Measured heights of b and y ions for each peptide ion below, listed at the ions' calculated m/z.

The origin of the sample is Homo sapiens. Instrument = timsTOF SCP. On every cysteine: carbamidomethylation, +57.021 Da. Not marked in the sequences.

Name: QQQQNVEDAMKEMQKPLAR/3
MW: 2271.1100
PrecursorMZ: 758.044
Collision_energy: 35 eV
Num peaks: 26
257.124 50 b2
359.240 27 y3
385.183 43 b3
422.247 53 y7(2+)
456.293 53 y4
513.242 16 b4
550.816 42 y9(2+)
584.388 24 y5
616.336 29 y10(2+)
651.855 100 y11(2+)
709.368 35 y12(2+)
712.446 14 y6
715.322 37 b12(2+)
726.353 18 b6
773.889 53 y13(2+)
823.424 45 y14(2+)
843.487 13 y7
844.872 49 b14(2+)
880.445 29 y15(2+)
944.474 46 y16(2+)
972.530 37 y8
1008.504 84 y17(2+)
1013.988 34 b17(2+)
1100.625 17 y9
1231.665 11 y10
1417.729 13 y12

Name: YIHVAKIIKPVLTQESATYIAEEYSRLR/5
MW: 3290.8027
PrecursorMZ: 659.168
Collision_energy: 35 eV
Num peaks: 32
277.155 33 b2
288.203 12 y2
412.225 34 y6(2+)
413.253 47 b7(2+)
414.214 100 b3
444.304 29 y3
469.795 33 b8(2+)
476.746 56 y7(2+)
512.265 46 y8(2+)
513.282 32 b4
531.336 54 y4
533.842 34 b9(2+)
568.807 94 y9(2+)
584.319 27 b5
631.903 31 b11(2+)
650.338 57 y10(2+)
688.445 24 b12(2+)
694.399 26 y5
700.862 33 y11(2+)
712.414 29 b6
736.381 65 y12(2+)
738.969 24 b13(2+)
779.897 51 y13(2+)
823.442 15 y6
825.498 17 b7
844.418 43 y14(2+)
867.519 34 b15(2+)
908.447 22 y15(2+)
911.035 11 b16(2+)
938.582 31 b8
952.485 11 y7
1023.522 6 y8

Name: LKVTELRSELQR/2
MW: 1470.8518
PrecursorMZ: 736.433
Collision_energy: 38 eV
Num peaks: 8
242.186 62 b2
341.255 100 b3
416.262 61 y3
545.304 72 y4
571.345 60 b5
632.336 82 y5
684.429 61 b6
901.521 53 y7

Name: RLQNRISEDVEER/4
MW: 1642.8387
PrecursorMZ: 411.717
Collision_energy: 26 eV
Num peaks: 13
270.192 32 b2
304.162 38 y2
334.701 59 b5(2+)
391.243 47 b6(2+)
398.251 28 b3
433.204 56 y3
434.759 55 b7(2+)
499.281 62 b8(2+)
512.294 74 b4
532.273 33 y4
556.794 100 b9(2+)
647.299 6 y5
687.834 6 y11(2+)

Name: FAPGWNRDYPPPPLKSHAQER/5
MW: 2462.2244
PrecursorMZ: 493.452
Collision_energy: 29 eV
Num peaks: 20
304.162 38 y2
320.662 56 y5(2+)
364.178 28 y6(2+)
373.187 34 b4
415.209 33 b7(2+)
428.225 40 y7(2+)
432.220 32 y3
484.767 40 y8(2+)
503.257 76 y4
533.294 78 y9(2+)
554.254 45 b9(2+)
581.820 84 y10(2+)
630.346 38 y11(2+)
640.316 6 y5
727.348 100 y6
855.443 19 y7
944.437 39 b8
968.527 24 y8
1065.580 20 y9
1162.633 35 y10

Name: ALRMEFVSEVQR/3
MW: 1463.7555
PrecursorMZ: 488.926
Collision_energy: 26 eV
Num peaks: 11
303.178 53 y2
374.694 89 b6(2+)
402.246 53 y3
531.289 47 y4
601.313 70 b5
618.321 83 y5
640.824 87 y10(2+)
717.389 100 y6
748.381 79 b6
847.449 72 b7
934.482 45 b8